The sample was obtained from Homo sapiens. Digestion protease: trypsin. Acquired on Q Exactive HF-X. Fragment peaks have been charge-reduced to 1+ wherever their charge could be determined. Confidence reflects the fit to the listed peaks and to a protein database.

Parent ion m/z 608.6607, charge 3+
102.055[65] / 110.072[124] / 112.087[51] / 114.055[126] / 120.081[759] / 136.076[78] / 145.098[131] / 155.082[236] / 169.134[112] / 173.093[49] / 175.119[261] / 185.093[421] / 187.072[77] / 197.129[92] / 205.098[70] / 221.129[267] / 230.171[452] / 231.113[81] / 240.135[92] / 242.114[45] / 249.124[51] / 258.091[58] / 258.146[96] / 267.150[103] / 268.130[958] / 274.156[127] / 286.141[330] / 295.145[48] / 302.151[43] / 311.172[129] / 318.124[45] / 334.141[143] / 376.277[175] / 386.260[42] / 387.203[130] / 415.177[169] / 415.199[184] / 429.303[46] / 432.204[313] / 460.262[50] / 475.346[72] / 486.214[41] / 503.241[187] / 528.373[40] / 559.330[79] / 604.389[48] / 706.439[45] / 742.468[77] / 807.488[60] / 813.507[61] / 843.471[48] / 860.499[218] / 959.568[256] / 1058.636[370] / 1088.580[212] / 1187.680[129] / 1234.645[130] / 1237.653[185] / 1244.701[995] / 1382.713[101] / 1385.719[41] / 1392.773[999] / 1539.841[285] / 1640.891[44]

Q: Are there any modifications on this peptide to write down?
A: The answer is yes: acetylation on the N-terminus, a TMT 6/10/11-plex tag on K10 and carbamidomethylation on C13.

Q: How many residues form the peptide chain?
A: It has 14 residues.

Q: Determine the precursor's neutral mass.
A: The value is 1822.960 Da, the product of (m/z − 1.00728) and 3.

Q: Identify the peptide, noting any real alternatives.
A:
- (ac)-AATFFGEVVK(tmt)APC(cam)R | very strong, 99%

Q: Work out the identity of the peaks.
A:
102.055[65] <imm. E> / 110.072[124] <?> / 112.087[51] <imm. R-NH3> / 114.055[126] <b1> / 120.081[759] <imm. F> / 136.076[78] <?> / 145.098[131] <int(AT-CO)> / 155.082[236] <int(AT-H2O)> / 169.134[112] <?> / 173.093[49] <int(AT)> / 175.119[261] <y1> / 185.093[421] <b2> / 187.072[77] <int(GE)> / 197.129[92] <?> / 205.098[70] <int(FG)> / 221.129[267] <int(TF-CO)> / 230.171[452] <tag ion> / 231.113[81] <int(TF-H2O)> / 240.135[92] <?> / 242.114[45] <?> / 249.124[51] <int(TF)> / 258.091[58] <int(PC(cam))> / 258.146[96] <a3> / 267.150[103] <int(FF-CO)> / 268.130[958] <b3-H2O> / 274.156[127] <?> / 286.141[330] <b3> / 295.145[48] <int(FF)> / 302.151[43] <?> / 311.172[129] <?> / 318.124[45] <y2-NH3> / 334.141[143] <int(FGE)> / 376.277[175] <?> / 386.260[42] <?> / 387.203[130] <?> / 415.177[169] <y3-NH3> / 415.199[184] <b4-H2O> / 429.303[46] <int(K(tmt)A)> / 432.204[313] <y3> / 460.262[50] <?> / 475.346[72] <?> / 486.214[41] <y4-NH3> / 503.241[187] <y4> / 528.373[40] <int(VK(tmt)A)> / 559.330[79] <?> / 604.389[48] <?> / 706.439[45] <?> / 742.468[77] <?> / 807.488[60] <?> / 813.507[61] <?> / 843.471[48] <y5-NH3> / 860.499[218] <y5> / 959.568[256] <y6> / 1058.636[370] <y7> / 1088.580[212] <?> / 1187.680[129] <y8> / 1234.645[130] <?> / 1237.653[185] <?> / 1244.701[995] <y9> / 1382.713[101] <?> / 1385.719[41] <?> / 1392.773[999] <b11> / 1539.841[285] <?> / 1640.891[44] <?>